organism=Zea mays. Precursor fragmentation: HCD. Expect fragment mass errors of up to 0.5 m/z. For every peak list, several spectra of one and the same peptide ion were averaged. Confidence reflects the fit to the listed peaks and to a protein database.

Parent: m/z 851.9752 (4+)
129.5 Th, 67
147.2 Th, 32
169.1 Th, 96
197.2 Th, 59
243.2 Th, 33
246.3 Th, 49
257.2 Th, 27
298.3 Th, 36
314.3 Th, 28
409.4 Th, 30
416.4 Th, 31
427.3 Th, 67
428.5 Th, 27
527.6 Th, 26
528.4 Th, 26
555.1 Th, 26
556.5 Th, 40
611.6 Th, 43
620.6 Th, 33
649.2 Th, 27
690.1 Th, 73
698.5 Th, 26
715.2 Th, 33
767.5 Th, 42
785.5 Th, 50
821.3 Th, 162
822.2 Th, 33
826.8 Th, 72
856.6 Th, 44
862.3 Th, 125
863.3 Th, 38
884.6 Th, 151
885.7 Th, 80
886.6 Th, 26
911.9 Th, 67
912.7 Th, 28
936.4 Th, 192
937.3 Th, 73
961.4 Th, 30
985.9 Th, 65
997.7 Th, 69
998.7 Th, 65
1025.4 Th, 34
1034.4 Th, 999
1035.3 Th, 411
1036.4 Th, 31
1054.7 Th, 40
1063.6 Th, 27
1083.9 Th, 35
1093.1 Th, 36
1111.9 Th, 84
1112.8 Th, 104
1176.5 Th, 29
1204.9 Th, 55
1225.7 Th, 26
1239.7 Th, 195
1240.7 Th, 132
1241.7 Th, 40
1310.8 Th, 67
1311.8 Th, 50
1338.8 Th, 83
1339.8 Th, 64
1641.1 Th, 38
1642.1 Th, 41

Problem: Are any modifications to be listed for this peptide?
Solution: Negative.

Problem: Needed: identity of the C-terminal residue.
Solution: K (lysine).

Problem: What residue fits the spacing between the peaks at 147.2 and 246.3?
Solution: The gap equals 99.1 and corresponds to valine (V), which has a residue mass of 99.1.

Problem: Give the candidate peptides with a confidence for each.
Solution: LREELGSVLGGAGVPVTEPDLERLPYLQAVVK (0.99)

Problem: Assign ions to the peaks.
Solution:
* 1034.4 = y18++
* 1239.7 = b13
* 936.4 = y16++
* 821.3 = y14++
* 884.6 = b8
* 1240.7 = b13 iso1
* 1111.9 = y20++
* 1338.8 = b14
* 997.7 = b9
* 1339.8 = b14 iso1
* 1204.9 = y23++
* 785.5 = b7
* 246.3 = y2
* 767.5 = b7-H2O
* 1642.1 = y14 iso1
* 1054.7 = b10
* 556.5 = b11++
* 1641.1 = y14
* 1083.9 = y19++
* 620.6 = b13++
* 147.2 = y1
* 416.4 = y4
* 698.5 = b6
* 528.4 = b4